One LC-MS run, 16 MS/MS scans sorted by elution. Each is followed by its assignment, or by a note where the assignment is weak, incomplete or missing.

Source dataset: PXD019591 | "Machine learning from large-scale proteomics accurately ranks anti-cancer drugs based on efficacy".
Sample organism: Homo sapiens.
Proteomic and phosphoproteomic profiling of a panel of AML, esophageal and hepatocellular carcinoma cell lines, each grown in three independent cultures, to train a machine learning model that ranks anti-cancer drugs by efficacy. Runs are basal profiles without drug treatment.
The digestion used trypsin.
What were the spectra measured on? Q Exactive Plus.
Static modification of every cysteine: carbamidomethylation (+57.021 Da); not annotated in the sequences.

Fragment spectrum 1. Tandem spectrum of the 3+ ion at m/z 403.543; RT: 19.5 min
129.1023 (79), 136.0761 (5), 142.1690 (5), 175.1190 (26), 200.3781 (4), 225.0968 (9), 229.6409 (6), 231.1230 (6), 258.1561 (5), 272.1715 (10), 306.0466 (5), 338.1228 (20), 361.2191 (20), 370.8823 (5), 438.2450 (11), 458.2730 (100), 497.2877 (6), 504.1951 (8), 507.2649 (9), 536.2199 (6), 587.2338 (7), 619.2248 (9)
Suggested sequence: RT[Phospho]PSTKPSVR
Assignment confidence: 0.45
Alternative assignments: RTPS[Phospho]TKPSVR [0.30]; RTPST[Phospho]KPSVR [0.15]
Matched peaks for the first candidate: 458.2730: y4 | 175.1190: y1 | 338.1228: b2 | 361.2191: y3 | 504.1951: b4-H2O | 229.6409: y4^2+ | 370.8823: prec-H3PO4^3+

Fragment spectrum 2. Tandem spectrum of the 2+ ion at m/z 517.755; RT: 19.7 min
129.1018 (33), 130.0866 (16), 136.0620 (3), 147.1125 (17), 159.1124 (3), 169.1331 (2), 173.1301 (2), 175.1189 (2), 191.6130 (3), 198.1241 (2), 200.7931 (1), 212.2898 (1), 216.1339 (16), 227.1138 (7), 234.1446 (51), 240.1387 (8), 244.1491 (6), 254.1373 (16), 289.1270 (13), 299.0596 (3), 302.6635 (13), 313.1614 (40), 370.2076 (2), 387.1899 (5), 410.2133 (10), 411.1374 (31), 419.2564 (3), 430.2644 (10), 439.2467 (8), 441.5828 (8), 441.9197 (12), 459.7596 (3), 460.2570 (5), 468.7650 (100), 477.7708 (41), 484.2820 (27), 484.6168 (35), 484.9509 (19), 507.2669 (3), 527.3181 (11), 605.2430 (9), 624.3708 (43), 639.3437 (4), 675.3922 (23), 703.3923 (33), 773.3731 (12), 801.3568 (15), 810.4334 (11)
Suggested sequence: SRS[Phospho]PPPVSK
Assignment confidence: 0.98
Alternative assignments: nothing close
Matched peaks: 468.7650: prec-H3PO4^2+ | 234.1446: y2 | 624.3708: y6 | 313.1614: b3-H3PO4 | 703.3923: b7-H3PO4 | 129.1018: y1-H2O | 411.1374: b3 | 147.1125: y1 | 254.1373: b5-H3PO4^2+ | 216.1339: y2-H2O | 130.0866: y1-NH3 | 801.3568: b7 | 302.6635: b6-H3PO4^2+ | 773.3731: a7 | 527.3181: y5 | 430.2644: y4 | 410.2133: b4-H3PO4 | 605.2430: b5 | 227.1138: b2-NH3 | 507.2669: b5-H3PO4

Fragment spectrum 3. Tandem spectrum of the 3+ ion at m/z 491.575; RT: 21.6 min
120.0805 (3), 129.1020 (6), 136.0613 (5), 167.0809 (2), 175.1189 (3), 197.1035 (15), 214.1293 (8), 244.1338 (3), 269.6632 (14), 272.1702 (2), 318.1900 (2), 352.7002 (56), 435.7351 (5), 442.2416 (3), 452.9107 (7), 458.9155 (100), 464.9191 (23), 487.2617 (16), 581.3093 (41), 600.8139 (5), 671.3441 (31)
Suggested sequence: GRPARPS[Phospho]PSPTGGR
Assignment confidence: 0.90
Alternative assignments: nothing close
Matched peaks: 458.9155: prec-H3PO4^3+ | 352.7002: b7-H3PO4^2+ | 581.3093: y12-H3PO4^2+ | 671.3441: y7 | 487.2617: y5 | 197.1035: b2-NH3 | 269.6632: b5^2+ | 214.1293: b2 | 600.8139: b13-H3PO4^2+ | 175.1189: y1 | 244.1338: y5^2+ | 318.1900: b6^2+

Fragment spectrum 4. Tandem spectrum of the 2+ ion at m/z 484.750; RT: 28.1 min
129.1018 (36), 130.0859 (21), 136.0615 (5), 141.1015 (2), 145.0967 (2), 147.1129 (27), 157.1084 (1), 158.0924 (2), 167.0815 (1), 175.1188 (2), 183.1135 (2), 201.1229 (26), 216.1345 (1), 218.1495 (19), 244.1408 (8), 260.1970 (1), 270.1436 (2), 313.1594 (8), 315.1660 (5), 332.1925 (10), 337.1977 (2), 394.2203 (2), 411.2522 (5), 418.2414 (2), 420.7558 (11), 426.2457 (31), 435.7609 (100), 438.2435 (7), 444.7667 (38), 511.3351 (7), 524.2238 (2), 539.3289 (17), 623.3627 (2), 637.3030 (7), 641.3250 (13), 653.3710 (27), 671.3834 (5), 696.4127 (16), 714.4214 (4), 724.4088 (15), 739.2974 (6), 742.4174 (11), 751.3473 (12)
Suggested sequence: RSS[Phospho]LLNAK
Assignment confidence: 0.45
Alternative assignments: RSS[Phospho]ILNAK [0.45]
Matched peaks for the first candidate: 435.7609: prec-H3PO4^2+ | 129.1018: y1-H2O | 426.2457: b4-H3PO4 | 653.3710: b6-H3PO4 | 147.1129: y1 | 201.1229: y2-NH3 | 130.0859: y1-NH3 | 218.1495: y2 | 539.3289: b5-H3PO4 | 724.4088: b7-H3PO4 | 751.3473: b6 | 332.1925: y3 | 313.1594: b3-H3PO4 | 244.1408: b2 | 637.3030: b5 | 315.1660: y3-NH3 | 714.4214: y7-H3PO4 | 524.2238: b4

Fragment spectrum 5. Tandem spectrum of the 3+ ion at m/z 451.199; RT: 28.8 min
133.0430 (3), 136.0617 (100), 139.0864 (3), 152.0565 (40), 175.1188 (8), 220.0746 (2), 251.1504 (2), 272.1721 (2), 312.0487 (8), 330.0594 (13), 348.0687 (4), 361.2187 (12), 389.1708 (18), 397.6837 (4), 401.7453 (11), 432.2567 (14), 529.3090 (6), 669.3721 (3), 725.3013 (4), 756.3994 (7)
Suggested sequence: CSLHSAS[Phospho]PASVR
Assignment confidence: 0.90
Alternative assignments: CSLHS[Phospho]ASPASVR [0.10]
Matched peaks for the first candidate: 432.2567: y4 | 361.2187: y3 | 175.1188: y1 | 756.3994: y8-H3PO4 | 529.3090: y5 | 725.3013: b7-H3PO4 | 133.0430: a1 | 669.3721: y7-H3PO4 | 220.0746: a2

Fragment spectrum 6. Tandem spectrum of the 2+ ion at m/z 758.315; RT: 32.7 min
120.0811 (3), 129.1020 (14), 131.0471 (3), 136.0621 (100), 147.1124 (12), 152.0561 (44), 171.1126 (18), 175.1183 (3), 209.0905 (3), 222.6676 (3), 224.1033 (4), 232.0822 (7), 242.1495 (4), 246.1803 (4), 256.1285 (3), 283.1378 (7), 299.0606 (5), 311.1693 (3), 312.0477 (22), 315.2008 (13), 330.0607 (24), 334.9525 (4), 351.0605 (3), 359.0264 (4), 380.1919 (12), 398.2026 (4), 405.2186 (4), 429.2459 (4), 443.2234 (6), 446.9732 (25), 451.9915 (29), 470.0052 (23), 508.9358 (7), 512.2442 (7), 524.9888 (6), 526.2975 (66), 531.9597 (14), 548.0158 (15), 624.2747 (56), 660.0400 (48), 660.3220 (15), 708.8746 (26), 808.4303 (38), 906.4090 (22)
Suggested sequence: LGASNS[Phospho]PGQPNS[Phospho]VK
Assignment confidence: 0.90
Alternative assignments: LGAS[Phospho]NSPGQPNS[Phospho]VK [0.05]
Matched peaks for the first candidate: 526.2975: y5-H3PO4 | 624.2747: y5 | 808.4303: y8-H3PO4 | 906.4090: y8 | 171.1126: b2 | 129.1020: y1-H2O | 315.2008: y3-H3PO4 | 380.1919: internal PGQP | 147.1124: y1 | 512.2442: b6-H3PO4 | 283.1378: internal PGQ | 443.2234: b5 | 246.1803: y2 | 242.1495: b3 | 429.2459: y4-H3PO4 | 311.1693: b4-H2O

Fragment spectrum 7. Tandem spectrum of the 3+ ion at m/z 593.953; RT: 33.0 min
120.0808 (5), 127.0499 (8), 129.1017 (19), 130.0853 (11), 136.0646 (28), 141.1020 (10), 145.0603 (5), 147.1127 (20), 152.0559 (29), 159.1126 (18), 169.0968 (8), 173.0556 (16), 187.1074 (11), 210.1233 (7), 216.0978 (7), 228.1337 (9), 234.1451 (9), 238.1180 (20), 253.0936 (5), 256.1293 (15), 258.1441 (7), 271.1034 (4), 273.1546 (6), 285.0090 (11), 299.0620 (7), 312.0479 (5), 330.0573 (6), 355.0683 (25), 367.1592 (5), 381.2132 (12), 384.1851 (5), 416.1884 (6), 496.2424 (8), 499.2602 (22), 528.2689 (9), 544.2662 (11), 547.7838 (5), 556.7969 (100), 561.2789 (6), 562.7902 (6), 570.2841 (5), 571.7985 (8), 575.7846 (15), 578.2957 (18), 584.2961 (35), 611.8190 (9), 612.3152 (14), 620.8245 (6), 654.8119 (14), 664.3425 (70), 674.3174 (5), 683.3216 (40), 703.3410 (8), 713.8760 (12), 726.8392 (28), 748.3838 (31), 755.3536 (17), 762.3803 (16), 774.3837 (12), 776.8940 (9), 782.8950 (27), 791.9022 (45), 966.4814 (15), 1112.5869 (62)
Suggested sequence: VSS[Phospho]VSQPGVRPACVEK
Assignment confidence: 0.95
Alternative assignments: nothing close
Matched peaks: 556.7969: y10^2+ | 664.3425: y12^2+ | 1112.5869: y10 | 791.9022: y15-H3PO4^2+ | 748.3838: y14-H3PO4^2+ | 499.2602: y9-H2O^2+ | 147.1127: y1 | 129.1017: y1-H2O | 159.1126: a2 | 256.1293: b3-H3PO4 | 612.3152: y11-NH3^2+ | 713.8760: y13^2+ | 130.0853: y1-NH3 | 187.1074: b2 | 611.8190: y11-H2O^2+ | 703.3410: y6 | 169.0968: b2-H2O | 258.1441: y2-H2O | 216.0978: internal SQ | 620.8245: y11^2+ | 570.2841: b6-H3PO4

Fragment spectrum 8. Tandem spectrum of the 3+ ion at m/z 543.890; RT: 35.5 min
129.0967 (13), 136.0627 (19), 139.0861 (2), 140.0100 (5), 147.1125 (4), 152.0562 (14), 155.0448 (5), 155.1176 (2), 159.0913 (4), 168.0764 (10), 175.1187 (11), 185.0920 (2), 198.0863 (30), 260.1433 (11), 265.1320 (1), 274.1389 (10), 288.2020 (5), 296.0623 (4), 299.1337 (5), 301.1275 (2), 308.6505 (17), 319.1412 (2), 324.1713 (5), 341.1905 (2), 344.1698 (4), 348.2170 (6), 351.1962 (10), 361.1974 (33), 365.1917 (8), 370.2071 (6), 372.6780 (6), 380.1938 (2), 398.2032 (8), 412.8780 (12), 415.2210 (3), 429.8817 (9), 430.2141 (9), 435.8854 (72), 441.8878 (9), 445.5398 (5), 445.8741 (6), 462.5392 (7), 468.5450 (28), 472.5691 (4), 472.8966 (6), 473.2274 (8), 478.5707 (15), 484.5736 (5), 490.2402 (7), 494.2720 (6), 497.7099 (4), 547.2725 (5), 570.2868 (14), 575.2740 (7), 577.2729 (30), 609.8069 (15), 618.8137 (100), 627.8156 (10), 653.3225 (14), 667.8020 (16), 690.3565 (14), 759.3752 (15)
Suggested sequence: GAS[Phospho]PSRHS[Phospho]ISEWR
Assignment confidence: 0.95
Alternative assignments: nothing close
Matched peaks: 618.8137: y10-H3PO4^2+ | 361.1974: y2 | 198.0863: b3-H3PO4 | 577.2729: y4 | 667.8020: y10^2+ | 759.3752: y6-H3PO4 | 570.2868: y9-H3PO4^2+ | 690.3565: y5 | 175.1187: y1 | 490.2402: y3 | 445.8741: y10^3+ M+1 | 445.5398: y10^3+ | 344.1698: y2-NH3 | 296.0623: b3 | 497.7099: y7^2+ | 159.0913: Imm-W | 380.1938: y6-H3PO4^2+ | 341.1905: internal PSR

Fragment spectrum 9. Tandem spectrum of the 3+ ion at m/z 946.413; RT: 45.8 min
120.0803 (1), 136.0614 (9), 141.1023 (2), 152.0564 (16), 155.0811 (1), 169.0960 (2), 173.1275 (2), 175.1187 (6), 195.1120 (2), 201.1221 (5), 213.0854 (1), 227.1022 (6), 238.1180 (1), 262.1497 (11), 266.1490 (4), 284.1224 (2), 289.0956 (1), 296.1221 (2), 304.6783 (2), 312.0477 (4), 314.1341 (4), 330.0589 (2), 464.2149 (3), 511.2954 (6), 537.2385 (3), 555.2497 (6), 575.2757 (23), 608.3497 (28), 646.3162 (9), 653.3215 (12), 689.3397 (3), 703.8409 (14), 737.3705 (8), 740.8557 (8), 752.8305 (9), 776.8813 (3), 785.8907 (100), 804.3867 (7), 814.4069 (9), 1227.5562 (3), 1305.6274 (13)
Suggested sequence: SIVECQPDASATPGVGTADS[Phospho]PAAPTDSR
Assignment confidence: 0.85
Alternative assignments: nothing close
Matched peaks: 575.2757: y5 | 262.1497: y2 | 814.4069: y8 | 646.3162: y6 | 740.8557: y16-H3PO4^2+ | 175.1187: y1 | 201.1221: b2 | 314.1341: internal PTD | 1227.5562: y13-H3PO4 | 296.1221: internal PTD-H2O | 173.1275: a2 | 284.1224: internal PDA

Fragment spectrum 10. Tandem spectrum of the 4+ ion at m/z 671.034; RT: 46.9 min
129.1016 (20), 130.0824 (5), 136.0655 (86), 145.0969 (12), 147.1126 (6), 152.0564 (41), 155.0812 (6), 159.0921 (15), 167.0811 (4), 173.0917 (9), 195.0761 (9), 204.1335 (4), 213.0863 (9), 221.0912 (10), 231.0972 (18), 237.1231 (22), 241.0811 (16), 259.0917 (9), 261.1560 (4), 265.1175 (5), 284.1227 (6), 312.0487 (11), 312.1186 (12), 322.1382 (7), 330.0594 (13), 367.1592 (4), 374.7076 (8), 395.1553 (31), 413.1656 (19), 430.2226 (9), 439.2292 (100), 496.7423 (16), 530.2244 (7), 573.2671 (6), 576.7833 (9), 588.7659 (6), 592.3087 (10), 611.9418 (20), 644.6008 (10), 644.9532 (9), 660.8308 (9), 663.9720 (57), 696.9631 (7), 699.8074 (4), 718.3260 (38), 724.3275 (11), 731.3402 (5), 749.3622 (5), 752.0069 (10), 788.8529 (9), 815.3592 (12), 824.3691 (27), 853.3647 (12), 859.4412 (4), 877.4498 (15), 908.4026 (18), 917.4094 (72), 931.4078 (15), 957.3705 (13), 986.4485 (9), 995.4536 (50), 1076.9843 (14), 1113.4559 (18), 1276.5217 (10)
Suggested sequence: EEATYGVWAERDS[Phospho]DDERPSFGGK
Assignment confidence: 0.99
Alternative assignments: nothing close
Matched peaks: 439.2292: y8^2+ | 917.4094: y16-H3PO4^2+ | 995.4536: y18-H3PO4^2+ | 824.3691: y15-H3PO4^2+ | 237.1231: internal TY-CO | 129.1016: y1-H2O | 413.1656: b4-H2O | 231.0972: a2 | 496.7423: y9^2+ | 241.0811: b2-H2O | 877.4498: y8 | 159.0921: Imm-W | 1076.9843: y19-H3PO4^2+ | 312.1186: b3-H2O | 145.0969: internal AT-CO | 724.3275: y13-H3PO4^2+ | 592.3087: y6 | 644.6008: y16^3+ | 221.0912: internal YG | 259.0917: b2 | 430.2226: y8-H2O^2+ | 788.8529: y14-H3PO4^2+ | 173.0917: internal AT | 374.7076: y7^2+ | 322.1382: internal TYG | 588.7659: y11-H3PO4^2+ | 155.0812: internal AT-H2O | 147.1126: y1 | 265.1175: internal TY | 261.1560: y3 | 204.1335: y2 | 859.4412: y8-H2O

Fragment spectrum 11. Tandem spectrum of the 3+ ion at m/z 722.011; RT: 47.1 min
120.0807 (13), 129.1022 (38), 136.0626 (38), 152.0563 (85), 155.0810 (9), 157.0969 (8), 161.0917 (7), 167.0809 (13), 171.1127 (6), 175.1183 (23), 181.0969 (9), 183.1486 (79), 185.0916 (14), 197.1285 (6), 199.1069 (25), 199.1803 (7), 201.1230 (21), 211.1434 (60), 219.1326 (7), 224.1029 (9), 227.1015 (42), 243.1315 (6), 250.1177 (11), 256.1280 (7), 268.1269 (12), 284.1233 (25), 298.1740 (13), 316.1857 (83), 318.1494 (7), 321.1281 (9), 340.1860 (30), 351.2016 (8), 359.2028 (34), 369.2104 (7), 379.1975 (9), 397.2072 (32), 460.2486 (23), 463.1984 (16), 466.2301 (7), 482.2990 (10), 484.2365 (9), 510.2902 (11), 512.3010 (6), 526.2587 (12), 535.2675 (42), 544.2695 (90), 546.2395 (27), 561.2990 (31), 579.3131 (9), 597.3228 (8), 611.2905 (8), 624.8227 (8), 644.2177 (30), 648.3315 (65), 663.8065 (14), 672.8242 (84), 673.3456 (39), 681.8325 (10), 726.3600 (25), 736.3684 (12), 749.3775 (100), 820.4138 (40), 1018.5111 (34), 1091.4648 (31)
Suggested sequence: LGPELSPSPTS[Phospho]PTATSTTPSR
Assignment confidence: 0.80
Alternative assignments: LGPELSPS[Phospho]PTSPTATSTTPSR [0.10]
Matched peaks for the first candidate: 749.3775: y7 | 544.2695: y5-NH3 | 648.3315: y6 | 820.4138: y8 | 1018.5111: y10 | 359.2028: y3 | 397.2072: b4 | 561.2990: y5 | 340.1860: internal PEL | 284.1233: internal GPE | 460.2486: y4 | 175.1183: y1 | 298.1740: internal LSP | 510.2902: b5 | 482.2990: a5 | 579.3131: b6-H2O | 379.1975: b4-H2O | 597.3228: b6 | 369.2104: a4 | 171.1127: b2

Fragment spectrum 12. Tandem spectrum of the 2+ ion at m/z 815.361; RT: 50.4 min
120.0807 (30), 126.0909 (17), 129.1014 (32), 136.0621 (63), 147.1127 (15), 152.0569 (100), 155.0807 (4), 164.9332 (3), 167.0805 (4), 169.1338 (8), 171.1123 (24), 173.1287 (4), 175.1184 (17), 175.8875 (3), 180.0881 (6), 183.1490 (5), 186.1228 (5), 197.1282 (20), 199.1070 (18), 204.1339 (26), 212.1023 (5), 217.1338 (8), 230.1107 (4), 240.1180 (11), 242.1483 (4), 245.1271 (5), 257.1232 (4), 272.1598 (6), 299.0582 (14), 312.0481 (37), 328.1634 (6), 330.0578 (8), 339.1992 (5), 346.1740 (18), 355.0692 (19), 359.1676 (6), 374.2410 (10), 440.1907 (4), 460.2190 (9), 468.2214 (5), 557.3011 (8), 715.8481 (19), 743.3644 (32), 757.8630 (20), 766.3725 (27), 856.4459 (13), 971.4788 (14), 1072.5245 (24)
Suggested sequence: TPFNTDLGENS[Phospho]GIGK
Assignment confidence: 0.99
Alternative assignments: nothing close
Matched peaks: 129.1014: y1-H2O | 743.3644: y8-H3PO4 | 120.0807: Imm-F | 766.3725: prec-H3PO4^2+ | 204.1339: y2 | 171.1123: a2 | 1072.5245: y11-H3PO4 | 715.8481: y14-H3PO4^2+ | 199.1070: b2 | 346.1740: b3 | 147.1127: y1 | 971.4788: y10-H3PO4 | 856.4459: y9-H3PO4 | 374.2410: y4 | 460.2190: b4 | 557.3011: y6-H3PO4 | 328.1634: b3-H2O | 186.1228: y2-H2O

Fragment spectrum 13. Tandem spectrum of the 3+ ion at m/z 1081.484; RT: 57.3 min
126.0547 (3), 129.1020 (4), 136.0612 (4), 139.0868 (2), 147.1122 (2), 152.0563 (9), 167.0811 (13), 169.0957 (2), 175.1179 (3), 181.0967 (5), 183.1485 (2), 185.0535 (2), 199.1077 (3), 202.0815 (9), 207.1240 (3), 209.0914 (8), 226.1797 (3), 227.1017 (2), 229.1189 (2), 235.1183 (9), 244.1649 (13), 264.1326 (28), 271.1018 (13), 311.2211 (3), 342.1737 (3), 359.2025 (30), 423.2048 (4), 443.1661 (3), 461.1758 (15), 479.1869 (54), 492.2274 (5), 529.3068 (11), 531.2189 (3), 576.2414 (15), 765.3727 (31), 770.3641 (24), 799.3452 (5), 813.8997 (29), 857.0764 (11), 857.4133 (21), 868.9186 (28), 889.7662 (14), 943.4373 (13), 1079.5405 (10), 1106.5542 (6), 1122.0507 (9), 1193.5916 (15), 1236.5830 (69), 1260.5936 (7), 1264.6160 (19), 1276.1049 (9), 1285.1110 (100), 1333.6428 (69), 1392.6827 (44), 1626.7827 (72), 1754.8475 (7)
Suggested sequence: [Gln->pyro-Glu]-QPSNS[Phospho]PPPMSSAMIQPHGAASSSQFQGLPSR
Assignment confidence: 0.60
Alternative assignments: [Gln->pyro-Glu]-QPS[Phospho]NSPPPMSSAMIQPHGAASSSQFQGLPSR [0.30]
Matched peaks for the first candidate: 1285.1110: y25^2+ | 1626.7827: y16 | 1333.6428: y26^2+ | 1236.5830: y24^2+ | 479.1869: b5-H3PO4 | 1392.6827: y14 | 765.3727: y15^2+ | 359.2025: y3 | 813.8997: y16^2+ | 868.9186: y17-H2O^2+ | 1264.6160: y12 | 1193.5916: y11 | 576.2414: b6-H3PO4 | 529.3068: y5 | 202.0815: internal SN | 235.1183: internal PH | 1276.1049: y25-H2O^2+ | 209.0914: b2 | 1754.8475: y17 | 1106.5542: y10 | 181.0967: a2 | 423.2048: internal PPPM | 207.1240: internal PH-CO | 342.1737: y3-NH3 | 175.1179: y1

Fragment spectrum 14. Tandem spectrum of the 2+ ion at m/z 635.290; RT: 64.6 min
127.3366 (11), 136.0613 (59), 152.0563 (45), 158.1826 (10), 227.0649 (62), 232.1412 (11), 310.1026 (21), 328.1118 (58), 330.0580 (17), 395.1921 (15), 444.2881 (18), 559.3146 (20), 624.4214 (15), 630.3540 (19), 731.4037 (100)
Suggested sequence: [Acetyl]-S[Phospho]DTLTADVIGR
Assignment confidence: 0.80
Alternative assignments: [Acetyl]-SDT[Phospho]LTADVIGR [0.15]
Matched peaks for the first candidate: 731.4037: y7 | 227.0649: b2-H3PO4 | 328.1118: b3-H3PO4 | 559.3146: y5 | 630.3540: y6 | 444.2881: y4 | 232.1412: y2

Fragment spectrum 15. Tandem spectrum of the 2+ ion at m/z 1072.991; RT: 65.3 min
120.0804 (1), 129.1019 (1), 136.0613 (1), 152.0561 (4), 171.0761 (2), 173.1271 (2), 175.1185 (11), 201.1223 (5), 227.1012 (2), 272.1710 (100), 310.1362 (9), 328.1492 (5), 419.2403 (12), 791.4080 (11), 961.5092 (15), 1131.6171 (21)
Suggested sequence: SLS[Phospho]TNGENMGLAVQYLDPR
Assignment confidence: 0.50
Alternative assignments: SLST[Phospho]NGENMGLAVQYLDPR [0.35]
Matched peaks for the first candidate: 272.1710: y2 | 1131.6171: y10 | 961.5092: y8 | 175.1185: y1 | 791.4080: y6 | 201.1223: b2 | 173.1271: a2

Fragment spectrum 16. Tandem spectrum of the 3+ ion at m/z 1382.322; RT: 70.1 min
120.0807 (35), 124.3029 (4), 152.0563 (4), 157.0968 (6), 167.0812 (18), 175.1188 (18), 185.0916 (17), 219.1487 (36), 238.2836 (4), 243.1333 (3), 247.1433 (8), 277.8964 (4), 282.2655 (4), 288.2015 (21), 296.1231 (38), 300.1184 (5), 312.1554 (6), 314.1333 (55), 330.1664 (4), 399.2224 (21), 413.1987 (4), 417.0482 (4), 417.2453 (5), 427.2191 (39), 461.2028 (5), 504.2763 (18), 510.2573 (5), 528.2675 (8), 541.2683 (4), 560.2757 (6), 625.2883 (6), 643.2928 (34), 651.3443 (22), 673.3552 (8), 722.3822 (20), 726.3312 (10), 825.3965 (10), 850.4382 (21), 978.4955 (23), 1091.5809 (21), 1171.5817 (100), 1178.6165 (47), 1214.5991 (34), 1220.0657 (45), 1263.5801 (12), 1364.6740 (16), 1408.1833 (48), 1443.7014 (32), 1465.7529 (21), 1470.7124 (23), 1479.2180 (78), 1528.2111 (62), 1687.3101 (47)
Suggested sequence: VFPSEITDTVAASTAQSPGMNLSHS[Phospho]ASSLSLQQAFSELR
Assignment confidence: 0.40
Alternative assignments: VFPSEITDTVAASTAQSPGMNLS[Phospho]HSASSLSLQQAFSELR [0.35]; VFPSEITDTVAASTAQSPGMNLSHSAS[Phospho]SLSLQQAFSELR [0.05]
Matched peaks for the first candidate: 1171.5817: y22-H3PO4^2+ | 314.1333: internal PSE | 1178.6165: y10 | 427.2191: internal PSEI | 296.1231: internal PSE-H2O | 219.1487: a2 | 120.0807: Imm-F | 643.2928: internal PSEITD | 978.4955: y8 | 651.3443: y5 | 1465.7529: y13 | 850.4382: y7 | 1091.5809: y9 | 288.2015: y2 | 722.3822: y6 | 504.2763: y4 | 175.1188: y1 | 673.3552: b6 | 247.1433: b2 | 528.2675: internal PSEIT | 560.2757: b5 | 312.1554: internal SEI-H2O | 461.2028: internal FPSE | 417.2453: y3 | 330.1664: internal SEI